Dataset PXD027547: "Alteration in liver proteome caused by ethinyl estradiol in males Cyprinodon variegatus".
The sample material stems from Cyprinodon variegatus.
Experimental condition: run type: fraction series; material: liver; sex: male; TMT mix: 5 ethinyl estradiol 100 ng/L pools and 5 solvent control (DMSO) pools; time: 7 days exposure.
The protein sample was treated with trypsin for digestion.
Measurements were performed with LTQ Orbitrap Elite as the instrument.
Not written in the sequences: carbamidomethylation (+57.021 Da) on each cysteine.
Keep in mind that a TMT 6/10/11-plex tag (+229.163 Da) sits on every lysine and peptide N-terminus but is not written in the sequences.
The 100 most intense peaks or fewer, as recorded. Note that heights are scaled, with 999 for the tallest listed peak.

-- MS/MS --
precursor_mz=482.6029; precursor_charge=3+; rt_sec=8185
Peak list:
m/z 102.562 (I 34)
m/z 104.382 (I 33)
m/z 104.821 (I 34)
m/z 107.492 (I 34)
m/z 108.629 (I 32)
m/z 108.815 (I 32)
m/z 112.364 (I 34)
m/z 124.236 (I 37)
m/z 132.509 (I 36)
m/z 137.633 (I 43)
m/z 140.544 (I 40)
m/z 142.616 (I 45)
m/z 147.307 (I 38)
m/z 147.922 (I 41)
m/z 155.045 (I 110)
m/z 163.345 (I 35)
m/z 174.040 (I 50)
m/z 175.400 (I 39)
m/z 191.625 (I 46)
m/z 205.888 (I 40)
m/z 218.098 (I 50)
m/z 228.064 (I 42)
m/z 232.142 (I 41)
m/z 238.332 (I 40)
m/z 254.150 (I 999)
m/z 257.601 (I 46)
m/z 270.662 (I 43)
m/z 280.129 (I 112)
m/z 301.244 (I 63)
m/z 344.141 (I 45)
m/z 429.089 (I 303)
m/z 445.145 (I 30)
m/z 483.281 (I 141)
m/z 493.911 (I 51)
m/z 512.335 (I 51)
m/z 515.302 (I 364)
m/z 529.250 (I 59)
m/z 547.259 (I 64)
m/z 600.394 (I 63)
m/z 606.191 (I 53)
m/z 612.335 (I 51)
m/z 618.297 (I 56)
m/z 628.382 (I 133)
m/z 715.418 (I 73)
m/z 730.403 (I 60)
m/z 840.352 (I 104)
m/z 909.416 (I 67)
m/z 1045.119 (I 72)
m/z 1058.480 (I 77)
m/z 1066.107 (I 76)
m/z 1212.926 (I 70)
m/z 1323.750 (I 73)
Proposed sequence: VADISLAEWGR
Estimated probability: 0.99
Formula: C62[13C]4H105N16[15N]O19
Calculated mass: 1444.7877 Da
Share of listed intensity explained: 21%
Protein: adenosylhomocysteinase (A0A3Q2DK66)
Residues: 9-19
Residues the ladder does not order: V1-D3, E8-W9, G10-R11
Fragment annotation: 515.302 (b3), 628.382 (b4), 715.418 (b5), 547.259 (y4), 301.244 (a1), 600.394 (a4), 529.250 (y4-H2O), 618.297 (y5), 232.142 (y2)